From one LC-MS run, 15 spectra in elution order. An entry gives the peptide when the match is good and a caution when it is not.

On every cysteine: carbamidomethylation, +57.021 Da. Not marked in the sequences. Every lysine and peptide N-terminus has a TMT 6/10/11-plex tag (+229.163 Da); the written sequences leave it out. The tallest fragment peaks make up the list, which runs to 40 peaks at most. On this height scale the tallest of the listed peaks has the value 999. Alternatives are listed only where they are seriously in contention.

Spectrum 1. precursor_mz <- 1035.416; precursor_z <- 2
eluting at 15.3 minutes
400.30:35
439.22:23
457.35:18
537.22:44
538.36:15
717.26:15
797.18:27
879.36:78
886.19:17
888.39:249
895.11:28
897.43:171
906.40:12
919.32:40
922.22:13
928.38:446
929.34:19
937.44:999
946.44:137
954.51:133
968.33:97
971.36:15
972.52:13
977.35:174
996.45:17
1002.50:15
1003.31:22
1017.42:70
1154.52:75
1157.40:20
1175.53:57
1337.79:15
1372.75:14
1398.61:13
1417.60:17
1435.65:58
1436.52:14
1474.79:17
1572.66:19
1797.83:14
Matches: {"S[+79.9663]AS[+79.9663]PYPSHSLSS[+79.9663]PQR": "low", "S[+79.9663]AS[+79.9663]PYPSHS[+79.9663]LSSPQR": "very low", "S[+79.9663]AS[+79.9663]PYPS[+79.9663]HSLSSPQR": "very low", "S[+79.9663]AS[+79.9663]PYPSHSLS[+79.9663]SPQR": "very low"}
Matched peaks, taking the likeliest candidate: y3 400.30, b3-98 537.22, b3-98 M+1 538.36, b5-98 797.18, b5 895.11, y10 1175.53, y12-98 1337.79, b10-18 1398.61, y12 1435.65, y12 M+1 1436.52, b12-98 1572.66, b14-98 1797.83

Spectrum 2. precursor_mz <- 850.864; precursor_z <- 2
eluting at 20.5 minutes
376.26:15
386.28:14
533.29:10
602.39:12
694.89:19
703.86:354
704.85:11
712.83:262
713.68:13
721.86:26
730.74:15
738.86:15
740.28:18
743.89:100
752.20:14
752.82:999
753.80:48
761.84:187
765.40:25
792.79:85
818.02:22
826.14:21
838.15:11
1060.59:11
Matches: {"RFS[+79.9663]YS[+79.9663]QS[+79.9663]K": "fairly high"}
Formula: C60[13C]8H110N15[15N]2O27P3 | Theoretical neutral mass: 1699.7179 Da | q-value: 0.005
Matched peaks: y1 376.26, b3-98 602.39, y4-98 740.28, b4-98 765.40, b6-98 1060.59

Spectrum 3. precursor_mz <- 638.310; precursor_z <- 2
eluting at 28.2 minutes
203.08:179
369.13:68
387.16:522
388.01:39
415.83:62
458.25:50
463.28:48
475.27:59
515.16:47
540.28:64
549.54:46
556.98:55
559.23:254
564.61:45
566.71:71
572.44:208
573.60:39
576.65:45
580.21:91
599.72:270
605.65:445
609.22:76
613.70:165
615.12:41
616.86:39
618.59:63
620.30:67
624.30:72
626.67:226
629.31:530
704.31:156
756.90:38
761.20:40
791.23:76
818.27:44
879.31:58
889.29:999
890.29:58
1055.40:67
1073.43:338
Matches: {"S[+79.9663]PPLGGAPSPS": "high"}
Formula: C50[13C]4H88N12[15N]O20P | Theoretical neutral mass: 1274.6111 Da | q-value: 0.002
Matched peaks: y2 203.08, y4 387.16, y4 M+1 388.01, y5 458.25, y6 515.16, y7 572.44, y7 M+1 573.60, parent-18^2 629.31, b4 704.31, b6 818.27, y10 879.31, b7 889.29, b7 M+1 890.29, b9-18 1055.40, b9 1073.43

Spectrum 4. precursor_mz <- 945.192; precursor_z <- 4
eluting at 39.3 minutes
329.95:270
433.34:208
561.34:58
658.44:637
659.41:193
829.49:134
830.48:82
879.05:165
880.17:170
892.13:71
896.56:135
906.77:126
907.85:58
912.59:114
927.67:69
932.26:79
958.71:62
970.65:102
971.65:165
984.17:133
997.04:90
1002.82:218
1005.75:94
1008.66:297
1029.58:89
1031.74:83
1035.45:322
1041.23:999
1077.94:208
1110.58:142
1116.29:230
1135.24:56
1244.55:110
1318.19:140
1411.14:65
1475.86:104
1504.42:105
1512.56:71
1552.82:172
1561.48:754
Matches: {"HPAEAPNN[+0.9840]GARLSSEVSGS[+79.9663]GSGNFGEEGNPQGK": "very low", "HPAEAPNNGARLSS[+79.9663]EVSGSGSGNFGEEGNPQGK selected as M+1": "very low", "HPAEAPNNGARLSSEVSGSGS[+79.9663]GNFGEEGNPQGK selected as M+1": "very low", "HPAEAPNNGARLS[+79.9663]SEVSGSGSGNFGEEGNPQGK selected as M+1": "very low"}
Matched peaks, taking the likeliest candidate: y4^2 329.95, y2 433.34, y3 561.34, y4 658.44, y4 M+1 659.41, y6 829.49, y6 M+1 830.48, b24^3 879.05, y25^3 or y16-18^2 906.77, y7 958.71, b27^3 984.17, b28^3 or b18^2 1002.82, b29^3 1041.23, b19-18^2 or b19-17^2 1077.94, b32^3 1135.24, b23^2 1244.55

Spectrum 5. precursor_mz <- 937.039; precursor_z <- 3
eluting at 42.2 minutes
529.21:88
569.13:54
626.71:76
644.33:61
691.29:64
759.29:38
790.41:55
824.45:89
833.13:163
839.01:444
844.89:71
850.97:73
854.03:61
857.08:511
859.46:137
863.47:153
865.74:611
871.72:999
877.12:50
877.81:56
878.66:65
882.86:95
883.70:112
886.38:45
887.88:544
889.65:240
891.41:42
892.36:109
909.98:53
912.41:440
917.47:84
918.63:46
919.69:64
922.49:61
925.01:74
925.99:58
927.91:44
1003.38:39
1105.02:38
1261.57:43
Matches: {"KTS[+79.9663]S[+79.9663]DDES[+79.9663]EEDEDDLLQR": "low", "KT[+79.9663]S[+79.9663]SDDES[+79.9663]EEDEDDLLQR": "very low", "KT[+79.9663]SS[+79.9663]DDES[+79.9663]EEDEDDLLQR": "very low"}
Matched peaks, taking the likeliest candidate: y4 529.21, y5 644.33, b7^2 691.29, y6 759.29, b9-98^2 790.41, b9^2 839.01, b11-98^2 912.41, y8 1003.38, y10 1261.57

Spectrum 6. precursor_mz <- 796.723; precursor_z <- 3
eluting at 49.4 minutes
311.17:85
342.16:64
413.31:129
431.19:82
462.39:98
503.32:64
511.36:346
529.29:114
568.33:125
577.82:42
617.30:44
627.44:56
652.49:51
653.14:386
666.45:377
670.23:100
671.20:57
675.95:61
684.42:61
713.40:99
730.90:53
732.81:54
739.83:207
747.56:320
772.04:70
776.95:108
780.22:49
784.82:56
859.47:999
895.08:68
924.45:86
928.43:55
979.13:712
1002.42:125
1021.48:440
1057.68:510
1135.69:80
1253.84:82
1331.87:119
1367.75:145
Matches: {"ATTPLSQEPVNPPSEAS[+79.9663]PTR": "fairly high", "ATTPLSQEPVNPPSEASPT[+79.9663]R": "very low", "ATTPLSQEPVNPPS[+79.9663]EASPTR": "very low"}
Formula: C96[13C]4H164N26[15N]O38P | Theoretical neutral mass: 2387.1573 Da | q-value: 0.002
Matched peaks, taking the likeliest candidate: y9-98^2 462.39, b3 503.32, y9^2 511.36, b8^2 529.29, y10^2 568.33, y12-98^2 617.30, b10^2 627.44, y12^2 666.45, b11^2 684.42, b5 713.40, y13^2 730.90, b12^2 732.81, y8 924.45, b7 928.43, y9 1021.48, b8 1057.68, y10 1135.69, b10 1253.84, y12 1331.87, b11 1367.75

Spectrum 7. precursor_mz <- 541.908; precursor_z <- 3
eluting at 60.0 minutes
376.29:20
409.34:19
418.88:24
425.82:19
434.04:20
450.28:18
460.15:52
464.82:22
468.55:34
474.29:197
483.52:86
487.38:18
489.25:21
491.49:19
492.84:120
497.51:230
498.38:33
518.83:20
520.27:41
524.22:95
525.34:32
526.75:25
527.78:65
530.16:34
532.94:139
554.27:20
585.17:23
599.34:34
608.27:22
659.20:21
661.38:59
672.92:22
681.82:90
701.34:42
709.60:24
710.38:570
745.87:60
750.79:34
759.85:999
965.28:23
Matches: {"SST[+79.9663]PPGESYFGVS": "low", "SS[+79.9663]TPPGESYFGVS": "very low", "S[+79.9663]STPPGESYFGVS": "very low"}
Matched peaks, taking the likeliest candidate: b6^2 418.88, b7-18^2 474.29, b7^2 483.52, b8^2 526.75, y5-18 554.27, b3 585.17, b9^2 608.27, y6 659.20, b11-98^2 661.38, b10^2 681.82, b11^2 710.38, b12^2 759.85, b7 965.28

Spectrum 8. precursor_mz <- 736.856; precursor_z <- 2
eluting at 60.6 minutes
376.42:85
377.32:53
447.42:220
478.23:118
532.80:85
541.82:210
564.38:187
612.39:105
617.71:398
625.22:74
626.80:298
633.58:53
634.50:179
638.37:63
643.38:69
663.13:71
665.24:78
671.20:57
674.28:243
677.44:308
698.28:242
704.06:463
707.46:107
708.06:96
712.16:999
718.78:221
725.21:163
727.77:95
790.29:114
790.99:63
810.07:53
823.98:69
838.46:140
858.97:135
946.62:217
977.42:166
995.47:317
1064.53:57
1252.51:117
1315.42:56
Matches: {"LDS[+79.9663]SPSVSSTLA": "very low", "LDSS[+79.9663]PSVSSTLA": "very low"}
Matched peaks, taking the likeliest candidate: y5 478.23, b3 625.22, b4 712.16, parent-18^2 727.77, b7-18 977.42, b7 995.47, b8-18 1064.53, b10-18 1252.51

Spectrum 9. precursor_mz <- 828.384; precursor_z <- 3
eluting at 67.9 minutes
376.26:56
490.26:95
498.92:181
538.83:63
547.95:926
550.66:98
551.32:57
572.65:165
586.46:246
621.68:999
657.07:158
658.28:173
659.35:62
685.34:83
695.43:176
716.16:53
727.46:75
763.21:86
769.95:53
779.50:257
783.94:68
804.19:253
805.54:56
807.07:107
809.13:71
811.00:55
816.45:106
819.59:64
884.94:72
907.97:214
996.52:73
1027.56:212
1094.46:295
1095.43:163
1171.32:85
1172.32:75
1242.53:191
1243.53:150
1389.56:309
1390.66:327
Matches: {"AS[+79.9663]PVTS[+79.9663]PAAAFPTAS[+79.9663]PANK": "medium", "ASPVT[+79.9663]S[+79.9663]PAAAFPTAS[+79.9663]PANK": "very low", "AS[+79.9663]PVTS[+79.9663]PAAAFPT[+79.9663]ASPANK": "very low", "AS[+79.9663]PVT[+79.9663]SPAAAFPTAS[+79.9663]PANK": "very low"}
Matched peaks, taking the likeliest candidate: y1 376.26, y2 490.26, y8-98^2 498.92, y8^2 547.95, b8^2 550.66, b10-98^2 or y9-98^2 572.65, b9^2 586.46, b10^2 or y9^2 621.68, y10^2 657.07, y4 658.28, y4 M+1 659.35, b11^2 695.43, y14-98^2 811.00, y8-98 996.52, y8 1094.46, y8 M+1 1095.43, b9 1171.32, b9 M+1 1172.32, b10 1242.53, b10 M+1 1243.53, b11 1389.56, b11 M+1 1390.66

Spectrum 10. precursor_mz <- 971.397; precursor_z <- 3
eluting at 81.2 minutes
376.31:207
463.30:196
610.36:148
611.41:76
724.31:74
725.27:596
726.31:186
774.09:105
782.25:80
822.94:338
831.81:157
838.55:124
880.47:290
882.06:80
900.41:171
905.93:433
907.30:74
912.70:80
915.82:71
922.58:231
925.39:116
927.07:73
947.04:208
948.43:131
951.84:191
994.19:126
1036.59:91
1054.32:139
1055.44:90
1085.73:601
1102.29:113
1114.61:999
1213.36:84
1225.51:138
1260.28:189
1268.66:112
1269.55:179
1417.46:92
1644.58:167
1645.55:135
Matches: {"GQES[+79.9663]S[+79.9663]S[+79.9663]DQEQVDVESIDFSK": "fairly high"}
Formula: C106[13C]8H183N26[15N]2O54P3 | Theoretical neutral mass: 2911.1856 Da | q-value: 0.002
Matched peaks: y1 376.31, y2 463.30, y3 610.36, y3 M+1 611.41, b10-98^2 724.31, y4 725.27, y4 M+1 726.31, b11-98^2 774.09, b11^2 822.94, y5 838.55, b12^2 880.47, y6-18 907.30, y6 925.39, b14^2 994.19, y7-18 1036.59, y7 1054.32, y7 M+1 1055.44, b16-18^2 1085.73, b18^2 1225.51, a8 or b19-18^2 1260.28, y9 1268.66, b9 1417.46, b11 1644.58, b11 M+1 1645.55

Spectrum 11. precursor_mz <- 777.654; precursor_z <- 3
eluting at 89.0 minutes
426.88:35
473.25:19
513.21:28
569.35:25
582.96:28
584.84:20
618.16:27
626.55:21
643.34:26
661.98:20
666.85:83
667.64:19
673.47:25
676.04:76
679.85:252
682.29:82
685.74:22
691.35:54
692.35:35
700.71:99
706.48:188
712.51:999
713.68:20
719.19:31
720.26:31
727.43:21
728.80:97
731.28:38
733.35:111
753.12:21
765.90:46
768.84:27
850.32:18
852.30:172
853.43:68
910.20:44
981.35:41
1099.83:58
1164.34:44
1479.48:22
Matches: {"GYTS[+79.9663]DDDTWEPEIHLED": "low", "GYT[+79.9663]SDDDTWEPEIHLED": "very low", "GYTSDDDT[+79.9663]WEPEIHLED": "very low", "GY[+79.9663]TSDDDTWEPEIHLED": "very low"}
Matched peaks, taking the likeliest candidate: y7^2 426.88, y4 513.21, b8^2 582.96, b9-18^2 666.85, b10-98^2 691.35, b10-18^2 731.28, b6-98 850.32, y7 852.30, y8 981.35, b8 1164.34, b10 1479.48

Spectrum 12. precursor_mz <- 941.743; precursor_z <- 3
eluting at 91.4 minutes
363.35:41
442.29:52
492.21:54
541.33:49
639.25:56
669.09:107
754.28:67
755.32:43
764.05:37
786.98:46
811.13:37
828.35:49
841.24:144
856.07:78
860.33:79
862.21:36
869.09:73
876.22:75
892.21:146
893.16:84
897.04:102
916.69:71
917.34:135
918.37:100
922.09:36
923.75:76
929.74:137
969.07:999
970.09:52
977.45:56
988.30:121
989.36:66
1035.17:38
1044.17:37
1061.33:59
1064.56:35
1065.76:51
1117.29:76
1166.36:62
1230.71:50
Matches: {"LVVGTYDSSNASDS[+79.9663]EFSDFETSR selected as M+1": "low", "LVVGTYDSSNAS[+79.9663]DSEFSDFETSR selected as M+1": "very low", "LVVGTYDSS[+79.9663]NASDSEFSDFETSR selected as M+1": "very low"}
Matched peaks, taking the likeliest candidate: b2 442.29, y4 492.21, b3 541.33, y5 639.25, b11^2 669.09, y6 754.28, y6 M+1 755.32, y7 841.24, b7 977.45, y8 988.30, y8 M+1 989.36, b8 1064.56

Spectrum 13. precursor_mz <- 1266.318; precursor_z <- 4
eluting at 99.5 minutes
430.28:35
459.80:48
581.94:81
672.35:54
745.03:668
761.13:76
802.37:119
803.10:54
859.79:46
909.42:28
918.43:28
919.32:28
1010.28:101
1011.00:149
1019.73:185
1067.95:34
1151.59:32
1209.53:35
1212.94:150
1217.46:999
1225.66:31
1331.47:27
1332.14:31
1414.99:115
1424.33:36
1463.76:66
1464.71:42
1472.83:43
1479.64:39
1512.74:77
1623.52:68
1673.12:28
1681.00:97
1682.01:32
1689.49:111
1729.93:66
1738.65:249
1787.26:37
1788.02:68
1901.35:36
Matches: {"AEPPKPEVVDSTESIPVS[+79.9663]DEDS[+79.9663]DAMVDDPNDEDFVPFRPR selected as M+1": "low", "AEPPKPEVVDSTES[+79.9663]IPVSDEDS[+79.9663]DAMVDDPNDEDFVPFRPR selected as M+1": "very low", "AEPPKPEVVDS[+79.9663]TESIPVSDEDS[+79.9663]DAMVDDPNDEDFVPFRPR selected as M+1": "very low", "AEPPKPEVVDST[+79.9663]ESIPVSDEDS[+79.9663]DAMVDDPNDEDFVPFRPR selected as M+1": "very low"}
Matched peaks, taking the likeliest candidate: b2 430.28, y7^2 459.80, y9^2 581.94, y5 672.35, y12^2 745.03, b10^2 761.13, y13^2 802.37, y15^2 909.42, y7 918.43, y17^2 1010.28, b15^2 1019.73, y19^2 1151.59, b21-98^2 1332.14, y25-98^2 1463.76, b23-98^2 1472.83, b26-98^2 1623.52, b27-98^2 or a12 1681.00, b27^2 1729.93, b28-98^2 1738.65, b31-98^2 1901.35

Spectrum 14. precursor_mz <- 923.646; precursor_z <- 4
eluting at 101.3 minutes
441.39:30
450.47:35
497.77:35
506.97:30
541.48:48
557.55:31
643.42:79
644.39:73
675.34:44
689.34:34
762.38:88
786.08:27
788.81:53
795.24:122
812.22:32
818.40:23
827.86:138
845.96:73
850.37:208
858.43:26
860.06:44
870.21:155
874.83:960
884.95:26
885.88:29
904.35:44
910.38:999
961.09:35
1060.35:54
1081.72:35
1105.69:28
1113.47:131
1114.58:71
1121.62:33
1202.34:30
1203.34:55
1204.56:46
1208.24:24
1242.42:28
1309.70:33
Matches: unassigned

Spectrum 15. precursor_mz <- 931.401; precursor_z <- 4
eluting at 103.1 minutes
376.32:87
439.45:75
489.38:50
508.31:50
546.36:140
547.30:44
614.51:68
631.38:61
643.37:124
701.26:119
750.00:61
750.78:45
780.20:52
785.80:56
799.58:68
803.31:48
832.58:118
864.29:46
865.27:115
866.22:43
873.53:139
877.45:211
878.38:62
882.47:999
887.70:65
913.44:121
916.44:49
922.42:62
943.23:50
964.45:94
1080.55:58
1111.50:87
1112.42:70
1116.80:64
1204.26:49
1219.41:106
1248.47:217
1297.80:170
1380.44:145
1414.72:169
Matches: unknown

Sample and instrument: The sample is from Homo sapiens. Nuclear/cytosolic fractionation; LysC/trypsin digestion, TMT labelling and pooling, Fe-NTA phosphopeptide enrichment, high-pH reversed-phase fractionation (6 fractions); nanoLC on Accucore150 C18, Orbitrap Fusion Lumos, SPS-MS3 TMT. Sample conditions: strain: HEK293T; material: cells; extract: phosphopeptide enrichment (Fe-NTA); fraction: 4. Proteins were proteolysed with trypsin. Acquisition: CID on Orbitrap Fusion Lumos. Low-resolution MS/MS; allow 0.5 m/z on fragment masses.